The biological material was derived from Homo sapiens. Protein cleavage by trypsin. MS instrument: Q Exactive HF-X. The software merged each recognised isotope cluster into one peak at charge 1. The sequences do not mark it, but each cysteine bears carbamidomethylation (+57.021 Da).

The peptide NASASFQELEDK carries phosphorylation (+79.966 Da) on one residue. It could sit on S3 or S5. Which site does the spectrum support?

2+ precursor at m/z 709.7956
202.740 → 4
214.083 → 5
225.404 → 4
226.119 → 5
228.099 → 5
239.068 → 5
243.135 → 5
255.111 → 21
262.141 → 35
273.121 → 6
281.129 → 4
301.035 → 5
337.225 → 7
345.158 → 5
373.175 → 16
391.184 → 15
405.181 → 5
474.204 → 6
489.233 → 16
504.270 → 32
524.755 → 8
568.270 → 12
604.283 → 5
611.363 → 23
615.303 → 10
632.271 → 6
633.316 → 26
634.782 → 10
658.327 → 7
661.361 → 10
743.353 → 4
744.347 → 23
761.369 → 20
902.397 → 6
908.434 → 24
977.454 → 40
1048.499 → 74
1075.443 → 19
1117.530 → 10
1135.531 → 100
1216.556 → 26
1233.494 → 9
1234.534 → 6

The peptide is NASAS[Phospho]FQELEDK, with the modification on S5. Modification at S5 explains b3 at 273.121 and y8 at 1075.443; modification at S3 does not.

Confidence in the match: very high, 99%
Assigned peaks: 243.135: int EL, 255.111: b3-H2O, 262.141: y2, 273.121: b3, 373.175: y3-H2O, 391.184: y3, 405.181: int FQE, 489.233: y8-H3PO4++, 504.270: y4, 524.755: y9-H3PO4++, 568.270: y10-H3PO4++, 615.303: y5-H2O, 633.316: y5, 743.353: y6-H2O, 744.347: y6-NH3, 761.369: y6, 908.434: y7, 977.454: y8-H3PO4, 1048.499: y9-H3PO4, 1075.443: y8, 1135.531: y10-H3PO4, 1233.494: y10